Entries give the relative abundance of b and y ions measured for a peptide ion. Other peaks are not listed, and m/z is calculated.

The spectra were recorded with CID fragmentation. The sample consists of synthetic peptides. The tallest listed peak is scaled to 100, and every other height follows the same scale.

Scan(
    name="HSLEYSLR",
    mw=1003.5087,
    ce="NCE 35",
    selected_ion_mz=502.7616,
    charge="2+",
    peaks=[(175.119, 4, "y1"), (225.098, 48, "b2"), (269.653, 1, "y4++"), (288.203, 2, "y2"), (315.648, 1, "b5++"), (334.174, 1, "y5++"), (338.182, 6, "b3"), (359.164, 1, "b6++"), (375.235, 6, "y3"), (390.716, 1, "y6++"), (415.706, 1, "b7++"), (467.225, 15, "b4"), (538.298, 29, "y4"), (630.288, 4, "b5"), (667.341, 33, "y5"), (717.320, 3, "b6"), (780.425, 100, "y6"), (830.404, 5, "b7"), (867.457, 93, "y7")]
)

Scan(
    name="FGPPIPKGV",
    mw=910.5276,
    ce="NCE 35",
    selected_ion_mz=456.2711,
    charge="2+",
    peaks=[(175.108, 1, "y2"), (205.097, 2, "b2"), (257.173, 1, "y5++"), (302.150, 2, "b3"), (303.203, 1, "y3"), (305.700, 1, "y6++"), (354.226, 100, "y7++"), (369.221, 1, "b7++"), (382.737, 2, "y8++"), (397.732, 1, "b8++"), (399.203, 1, "b4"), (400.255, 23, "y4"), (512.287, 20, "b5"), (513.340, 7, "y5"), (609.340, 1, "b6"), (610.392, 10, "y6"), (707.445, 4, "y7"), (737.434, 1, "b7"), (764.466, 1, "y8"), (794.456, 1, "b8")]
)

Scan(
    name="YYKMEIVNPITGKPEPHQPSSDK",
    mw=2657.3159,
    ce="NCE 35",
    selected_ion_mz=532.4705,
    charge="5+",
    peaks=[(175.090, 1, "y3++"), (228.118, 1, "b3++"), (262.140, 2, "y2"), (267.132, 1, "y5++"), (293.638, 1, "b4++"), (299.147, 14, "y8+++"), (327.134, 6, "b2"), (331.161, 2, "y6++"), (342.161, 1, "y9+++"), (349.172, 4, "y3"), (358.160, 4, "b5++"), (374.512, 3, "y10+++"), (399.691, 4, "y7++"), (414.702, 14, "b6++"), (417.211, 2, "y11+++"), (436.204, 5, "y4"), (436.218, 5, "y12+++"), (448.217, 100, "y8++"), (455.229, 6, "b3"), (464.236, 17, "b7++"), (469.900, 17, "y13+++"), (512.738, 19, "y9++"), (513.274, 39, "b13+++"), (521.257, 38, "b8++"), (533.257, 1, "y5"), (561.265, 20, "y10++"), (569.784, 4, "b9++"), (586.269, 2, "b4"), (588.639, 16, "b15+++"), (610.983, 51, "y17+++"), (620.990, 17, "b16+++"), (626.326, 9, "b10++"), (648.678, 15, "y18+++"), (653.823, 27, "y12++"), (661.315, 9, "y6"), (666.677, 4, "b17+++"), (676.850, 7, "b11++"), (691.692, 5, "y19+++"), (704.347, 49, "y13++"), (705.360, 16, "b12++"), (709.363, 3, "b18+++"), (715.312, 20, "b5"), (735.372, 4, "y20+++"), (741.714, 6, "b19+++"), (760.889, 9, "y14++"), (769.408, 1, "b13++"), (778.070, 9, "y21+++"), (798.374, 1, "y7"), (799.735, 2, "b21+++"), (809.415, 12, "y15++"), (828.396, 31, "b6"), (866.437, 3, "y16++"), (882.455, 1, "b15++"), (895.427, 2, "y8"), (927.464, 9, "b7"), (972.513, 1, "y18++"), (999.511, 1, "b17++"), (1024.469, 1, "y9"), (1041.507, 5, "b8"), (1063.541, 1, "b18++"), (1112.067, 1, "b19++"), (1121.522, 3, "y10"), (1251.644, 1, "b10")]
)

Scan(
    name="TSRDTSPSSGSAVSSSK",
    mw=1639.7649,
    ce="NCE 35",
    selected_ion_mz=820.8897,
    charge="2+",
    peaks=[(234.145, 3, "y2"), (321.177, 14, "y3"), (345.188, 6, "b3"), (361.688, 2, "y8++"), (405.204, 1, "y9++"), (408.209, 56, "y4"), (448.720, 1, "y10++"), (460.209, 37, "b9++"), (460.215, 37, "b4"), (488.720, 3, "b10++"), (507.277, 19, "y5"), (532.236, 4, "b11++"), (540.762, 8, "y12++"), (561.263, 10, "b5"), (567.755, 11, "b12++"), (578.314, 16, "y6"), (591.286, 3, "y13++"), (617.289, 6, "b13++"), (648.295, 42, "b6"), (660.805, 4, "b14++"), (665.346, 9, "y7"), (704.321, 2, "b15++"), (722.368, 23, "y8"), (726.850, 17, "y15++"), (745.348, 3, "b7"), (747.837, 4, "b16++"), (770.366, 9, "y16++"), (809.400, 18, "y9"), (832.380, 13, "b8"), (896.432, 6, "y10"), (919.412, 14, "b9"), (976.433, 18, "b10"), (993.485, 73, "y11"), (1063.465, 22, "b11"), (1080.517, 18, "y12"), (1134.502, 40, "b12"), (1181.564, 34, "y13"), (1233.571, 100, "b13"), (1296.591, 11, "y14"), (1320.603, 29, "b14"), (1407.635, 24, "b15"), (1494.667, 14, "b16"), (1539.724, 1, "y16")]
)